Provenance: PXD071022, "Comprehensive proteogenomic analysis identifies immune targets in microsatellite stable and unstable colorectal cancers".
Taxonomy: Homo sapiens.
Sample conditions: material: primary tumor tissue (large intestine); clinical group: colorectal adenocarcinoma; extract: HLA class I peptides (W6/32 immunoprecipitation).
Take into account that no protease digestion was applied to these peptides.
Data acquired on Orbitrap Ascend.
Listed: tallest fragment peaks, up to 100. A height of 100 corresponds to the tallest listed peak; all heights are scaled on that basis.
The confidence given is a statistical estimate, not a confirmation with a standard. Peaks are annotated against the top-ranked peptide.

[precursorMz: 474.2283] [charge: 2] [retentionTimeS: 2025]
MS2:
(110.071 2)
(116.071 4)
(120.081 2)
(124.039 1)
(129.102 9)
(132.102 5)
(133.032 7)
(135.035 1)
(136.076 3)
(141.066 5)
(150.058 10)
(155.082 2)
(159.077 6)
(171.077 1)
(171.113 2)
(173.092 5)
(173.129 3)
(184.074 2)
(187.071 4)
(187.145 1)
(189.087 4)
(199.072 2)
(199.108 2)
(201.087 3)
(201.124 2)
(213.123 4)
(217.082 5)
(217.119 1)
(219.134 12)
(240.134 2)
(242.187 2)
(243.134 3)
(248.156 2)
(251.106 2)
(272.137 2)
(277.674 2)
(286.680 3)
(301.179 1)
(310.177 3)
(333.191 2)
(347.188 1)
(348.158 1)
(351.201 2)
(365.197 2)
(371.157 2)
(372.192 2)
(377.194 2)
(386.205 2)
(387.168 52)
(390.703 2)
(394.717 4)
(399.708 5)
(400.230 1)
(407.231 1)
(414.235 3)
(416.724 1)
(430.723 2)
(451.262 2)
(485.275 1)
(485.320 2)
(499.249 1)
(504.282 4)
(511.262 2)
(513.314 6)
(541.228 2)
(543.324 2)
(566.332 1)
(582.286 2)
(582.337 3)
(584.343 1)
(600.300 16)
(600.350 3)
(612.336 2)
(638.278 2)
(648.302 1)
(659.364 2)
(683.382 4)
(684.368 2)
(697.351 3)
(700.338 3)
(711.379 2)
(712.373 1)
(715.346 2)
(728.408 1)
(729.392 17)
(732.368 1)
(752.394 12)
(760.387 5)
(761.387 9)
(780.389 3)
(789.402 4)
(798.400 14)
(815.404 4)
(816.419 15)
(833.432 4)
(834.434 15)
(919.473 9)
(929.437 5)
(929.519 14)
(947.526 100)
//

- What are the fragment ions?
  y1	150.058
y2	251.106
y3	348.158
y6	648.302
y7	761.387
b2	187.071
b5	485.275
b6	600.300
b7	697.351
b8	798.400
y7-H2O^2+	372.192
b6-H2O	582.286
b8-H2O	780.389
a2	159.077

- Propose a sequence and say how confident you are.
  GELKGDPTM, 99%

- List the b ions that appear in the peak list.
  b2, b5, b6, b7 and b8.

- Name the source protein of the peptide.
  Macrophage mannose receptor 1 (MRC1, P22897), residues 754 to 762.

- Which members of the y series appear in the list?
  y1, y2, y3, y6 and y7.